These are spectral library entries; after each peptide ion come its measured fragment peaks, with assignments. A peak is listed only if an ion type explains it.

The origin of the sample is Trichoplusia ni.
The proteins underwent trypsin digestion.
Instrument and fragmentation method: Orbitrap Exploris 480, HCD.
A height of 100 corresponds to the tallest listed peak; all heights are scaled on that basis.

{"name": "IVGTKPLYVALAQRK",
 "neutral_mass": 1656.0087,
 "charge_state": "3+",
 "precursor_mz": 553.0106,
 "mz": [129.103,136.077,185.166,211.146,213.161,230.151,308.203,343.721,374.211,431.274,502.313,515.318,579.857,615.397,643.907,686.435,709.465,722.940,772.476,785.506,872.527,948.569,1061.655,1158.707],
 "intensity": [56,13,100,5,25,5,5,9,8,8,28,5,20,21,9,39,5,21,11,16,13,12,5,56],
 "label": ["y1-H2O","Imm-Y","a2","int. PL","b2","int. TK","y5^2+","y6^2+","int. PLY","y3","y4","y14^3+","y10^2+","y5","y11^2+","y6","b7","y13^2+","y14^2+","y7","b8","y8","y9","y10"]}
Estimated probability: 99%